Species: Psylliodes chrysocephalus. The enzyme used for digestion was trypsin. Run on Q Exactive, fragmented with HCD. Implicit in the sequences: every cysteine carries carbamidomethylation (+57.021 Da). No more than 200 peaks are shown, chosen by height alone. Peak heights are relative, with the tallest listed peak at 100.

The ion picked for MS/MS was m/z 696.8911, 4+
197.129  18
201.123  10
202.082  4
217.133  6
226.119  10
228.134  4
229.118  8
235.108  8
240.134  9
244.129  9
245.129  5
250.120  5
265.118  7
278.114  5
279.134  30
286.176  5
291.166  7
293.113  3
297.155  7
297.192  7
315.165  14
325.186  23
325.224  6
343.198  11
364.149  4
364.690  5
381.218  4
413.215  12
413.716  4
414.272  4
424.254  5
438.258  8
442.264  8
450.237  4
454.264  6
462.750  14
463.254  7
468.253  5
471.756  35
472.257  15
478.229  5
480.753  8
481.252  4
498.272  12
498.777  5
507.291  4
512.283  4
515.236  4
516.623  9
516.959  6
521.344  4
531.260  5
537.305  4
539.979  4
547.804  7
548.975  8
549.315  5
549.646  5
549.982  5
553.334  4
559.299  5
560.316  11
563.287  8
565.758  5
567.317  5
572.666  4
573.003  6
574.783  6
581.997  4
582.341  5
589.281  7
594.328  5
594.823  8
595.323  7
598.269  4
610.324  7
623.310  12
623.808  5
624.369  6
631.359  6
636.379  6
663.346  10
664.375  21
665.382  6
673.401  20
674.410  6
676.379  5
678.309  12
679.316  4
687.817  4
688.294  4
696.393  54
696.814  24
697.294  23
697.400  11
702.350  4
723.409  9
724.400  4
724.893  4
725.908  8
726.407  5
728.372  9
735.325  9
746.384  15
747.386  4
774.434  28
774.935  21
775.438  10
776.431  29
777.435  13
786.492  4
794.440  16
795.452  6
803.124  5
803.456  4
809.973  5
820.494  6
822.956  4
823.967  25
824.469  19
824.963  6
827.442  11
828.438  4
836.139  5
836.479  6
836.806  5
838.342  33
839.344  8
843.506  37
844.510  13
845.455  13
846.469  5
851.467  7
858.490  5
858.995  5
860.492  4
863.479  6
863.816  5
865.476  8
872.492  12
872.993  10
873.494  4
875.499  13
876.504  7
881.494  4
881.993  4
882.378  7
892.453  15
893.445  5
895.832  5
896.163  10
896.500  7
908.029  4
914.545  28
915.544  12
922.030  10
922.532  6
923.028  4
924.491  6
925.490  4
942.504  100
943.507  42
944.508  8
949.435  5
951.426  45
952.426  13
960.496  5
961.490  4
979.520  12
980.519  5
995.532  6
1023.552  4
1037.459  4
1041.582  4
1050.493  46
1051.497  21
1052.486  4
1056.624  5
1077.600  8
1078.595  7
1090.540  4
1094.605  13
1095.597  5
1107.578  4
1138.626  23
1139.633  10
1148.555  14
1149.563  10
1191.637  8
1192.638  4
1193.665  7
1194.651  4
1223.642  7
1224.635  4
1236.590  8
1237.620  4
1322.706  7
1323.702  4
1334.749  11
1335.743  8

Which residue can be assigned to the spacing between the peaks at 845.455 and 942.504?
The two peaks differ by 97.049; this matches proline (P), residue mass 97.053.

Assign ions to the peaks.
279.13,y2
631.36,y5
746.38,y6
845.46,y7
942.50,y8
471.76,y8^2+
1041.58,y9
1138.63,y10
1334.75,y12
881.49,y16^2+
863.48,y23^3+
895.83,y24^3+
197.13,b2
664.38,b6
827.44,b7
924.49,b8
462.75,b8^2+
1023.55,b9
512.28,b9^2+
1094.61,b10
547.80,b10^2+
1193.67,b11
1322.71,b12
725.91,b13^2+
774.43,b14^2+
516.62,b14^3+
823.97,b15^2+
872.49,b16^2+
582.00,b16^3+
922.03,b17^2+
1077.60,b20^2+
803.12,b22^3+
836.14,b23^3+
728.37,y6-H2O
364.69,y6-H2O^2+
723.41,y13-NH3^2+
636.38,a6
896.50,a8
325.22,internal KPV
454.26,internal VEKP
468.25,internal PVDR
624.37,internal PVAVEK
463.25,b8^2+ M+1
472.26,y8^2+ M+1
516.96,b14^3+ M+1
665.38,b6 M+1
726.41,b13^2+ M+1
747.39,y6 M+1
774.94,b14^2+ M+1
775.44,b14^2+ M+2
803.46,b22^3+ M+1
824.47,b15^2+ M+1
828.44,b7 M+1
836.48,b23^3+ M+1
863.82,y23^3+ M+1
872.99,b16^2+ M+1
873.49,b16^2+ M+2
881.99,y16^2+ M+1
896.16,y24^3+ M+1
922.53,b17^2+ M+1
923.03,b17^2+ M+2
925.49,b8 M+1
943.51,y8 M+1
944.51,y8 M+2
1139.63,y10 M+1
1323.70,b12 M+1
1335.74,y12 M+1

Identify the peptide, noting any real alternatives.
VPVDRPYPVAVEKPVPVPVDRPVPY (0.98)

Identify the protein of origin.
Uncharacterized protein (PSYICH_LOCUS12090, A0A9P0D1D2), residues 327 to 351.

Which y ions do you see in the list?
y2, y5, y6, y7, y8, y9, y10, y12, y16, y23 and y24.